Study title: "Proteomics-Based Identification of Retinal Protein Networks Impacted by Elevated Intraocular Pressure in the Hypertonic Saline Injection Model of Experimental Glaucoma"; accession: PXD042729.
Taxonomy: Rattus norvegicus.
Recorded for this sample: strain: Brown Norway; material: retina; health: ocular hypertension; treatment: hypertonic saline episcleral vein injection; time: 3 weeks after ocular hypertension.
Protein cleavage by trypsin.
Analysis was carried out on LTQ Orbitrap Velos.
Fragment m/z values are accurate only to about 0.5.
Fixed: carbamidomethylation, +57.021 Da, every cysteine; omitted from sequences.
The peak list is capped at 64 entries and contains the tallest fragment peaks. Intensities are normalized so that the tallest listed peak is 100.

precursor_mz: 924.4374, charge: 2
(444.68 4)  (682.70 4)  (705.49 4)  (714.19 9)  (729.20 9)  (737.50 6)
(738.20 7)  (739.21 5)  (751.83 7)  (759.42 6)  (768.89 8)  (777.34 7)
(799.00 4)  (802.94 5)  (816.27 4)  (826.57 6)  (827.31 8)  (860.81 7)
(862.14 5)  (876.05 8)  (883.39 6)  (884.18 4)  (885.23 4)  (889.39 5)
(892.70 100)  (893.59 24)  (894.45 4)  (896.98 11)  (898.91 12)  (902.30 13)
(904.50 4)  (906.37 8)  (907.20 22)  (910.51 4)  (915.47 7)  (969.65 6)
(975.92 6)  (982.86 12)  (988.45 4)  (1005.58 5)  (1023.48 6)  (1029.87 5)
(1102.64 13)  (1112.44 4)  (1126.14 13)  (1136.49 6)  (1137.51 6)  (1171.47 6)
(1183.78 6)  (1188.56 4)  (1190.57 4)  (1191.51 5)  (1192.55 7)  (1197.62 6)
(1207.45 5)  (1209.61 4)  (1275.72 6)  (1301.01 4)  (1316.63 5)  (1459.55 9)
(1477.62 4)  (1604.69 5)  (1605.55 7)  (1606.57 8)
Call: KLMHM[+15.9949]ADTIEEGTMPK - 45% or KLMHMADTIEEGTM[+15.9949]PK - 30% or KLM[+15.9949]HMADTIEEGTMPK - 10%
What each peak is (top candidate):
(444.68 4) [unassigned]  (682.70 4) [unassigned]  (705.49 4) [unassigned]  (714.19 9) [unassigned]  (729.20 9) [unassigned]  (737.50 6) [unassigned]
(738.20 7) [unassigned]  (739.21 5) [unassigned]  (751.83 7) [unassigned]  (759.42 6) [unassigned]  (768.89 8) [unassigned]  (777.34 7) [unassigned]
(799.00 4) [unassigned]  (802.94 5) [unassigned]  (816.27 4) [unassigned]  (826.57 6) [unassigned]  (827.31 8) [unassigned]  (860.81 7) [unassigned]
(862.14 5) [unassigned]  (876.05 8) [unassigned]  (883.39 6) [unassigned]  (884.18 4) [unassigned]  (885.23 4) [unassigned]  (889.39 5) [unassigned]
(892.70 100) [unassigned]  (893.59 24) [unassigned]  (894.45 4) [unassigned]  (896.98 11) [unassigned]  (898.91 12) [unassigned]  (902.30 13) [unassigned]
(904.50 4) [y8]  (906.37 8) [unassigned]  (907.20 22) [unassigned]  (910.51 4) [unassigned]  (915.47 7) [p-H2O^2]  (969.65 6) [unassigned]
(975.92 6) [unassigned]  (982.86 12) [unassigned]  (988.45 4) [y9-NH3]  (1005.58 5) [y9]  (1023.48 6) [unassigned]  (1029.87 5) [unassigned]
(1102.64 13) [y10-H2O]  (1112.44 4) [unassigned]  (1126.14 13) [unassigned]  (1136.49 6) [unassigned]  (1137.51 6) [unassigned]  (1171.47 6) [unassigned]
(1183.78 6) [unassigned]  (1188.56 4) [unassigned]  (1190.57 4) [unassigned]  (1191.51 5) [y11]  (1192.55 7) [unassigned]  (1197.62 6) [unassigned]
(1207.45 5) [unassigned]  (1209.61 4) [unassigned]  (1275.72 6) [unassigned]  (1301.01 4) [unassigned]  (1316.63 5) [unassigned]  (1459.55 9) [unassigned]
(1477.62 4) [unassigned]  (1604.69 5) [b14]  (1605.55 7) [unassigned]  (1606.57 8) [unassigned]